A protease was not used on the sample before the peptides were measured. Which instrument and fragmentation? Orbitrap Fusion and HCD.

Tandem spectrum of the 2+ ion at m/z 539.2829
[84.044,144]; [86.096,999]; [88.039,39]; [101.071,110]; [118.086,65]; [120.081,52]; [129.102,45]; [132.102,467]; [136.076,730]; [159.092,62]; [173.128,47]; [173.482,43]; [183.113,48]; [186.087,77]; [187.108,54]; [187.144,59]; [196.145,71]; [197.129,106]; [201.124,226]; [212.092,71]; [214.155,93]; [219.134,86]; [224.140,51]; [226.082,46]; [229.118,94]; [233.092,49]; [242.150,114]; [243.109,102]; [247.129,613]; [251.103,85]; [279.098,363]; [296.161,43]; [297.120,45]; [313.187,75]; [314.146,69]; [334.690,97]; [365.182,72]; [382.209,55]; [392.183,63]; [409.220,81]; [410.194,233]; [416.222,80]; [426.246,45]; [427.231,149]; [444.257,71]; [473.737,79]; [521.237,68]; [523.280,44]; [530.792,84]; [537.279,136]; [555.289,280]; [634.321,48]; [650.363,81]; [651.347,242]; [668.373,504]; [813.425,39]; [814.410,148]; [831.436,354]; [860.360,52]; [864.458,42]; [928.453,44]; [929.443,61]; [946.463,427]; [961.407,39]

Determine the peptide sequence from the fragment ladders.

Precursor (2+) at m/z 539.2829: neutral mass 1076.551 Da.

From the C-terminus, the y series, with water plus one proton (19.018) as its origin:
y1 132.102: +113.084 = L/I
y2 247.129: +115.027 = D
y3 410.194: +163.065 = Y
y4 523.280: +113.086 = L/I
Intact peptide (MH+) less the final y ion: 554.28 = an unassigned stretch

b ladder as read from the N-terminus, with a proton (1.007) as the base:
b2 242.150: +241.143 = a mass that would fit L/I + Q
b3 313.187: +71.037 = A
b4 427.231: +114.044 = N
b5 555.289: +128.058 = Q
b6 668.373: +113.084 = L/I
b7 831.436: +163.063 = Y
b8 946.463: +115.027 = D
MH+ minus water minus the last b ion: 113.08 = L/I

Combined: {241.143}ANQLYDL. These steps give only the mass of each gap. Mass does not tell L from I, so L stands for either.

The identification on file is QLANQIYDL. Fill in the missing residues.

QL accounts for the 241.143 gap (calc. 241.143).
The peptide's calculated mass is 1076.550 Da.

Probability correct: 0.99
Matched peaks: {"imm. Q-NH3": 84.04, "imm. L/I": 86.10, "imm. D": 88.04, "a1": 101.07, "y1": 132.10, "imm. Y": 136.08, "internal AN": 186.09, "a2": 214.16, "b2-H2O": 224.14, "y2-H2O": 229.12, "b2": 242.15, "internal NQ": 243.11, "y2": 247.13, "internal YD-CO": 251.10, "internal YD": 279.10, "b3-NH3": 296.16, "b3": 313.19, "internal ANQ": 314.15, "y3-H2O": 392.18, "b4-H2O": 409.22, "y3": 410.19, "b4": 427.23, "y4": 523.28, "b5-H2O": 537.28, "b5": 555.29, "b6-H2O": 650.36, "b6": 668.37, "b7-H2O": 813.43, "b7-NH3": 814.41, "b7": 831.44, "b8-H2O": 928.45, "b8-NH3": 929.44, "b8": 946.46}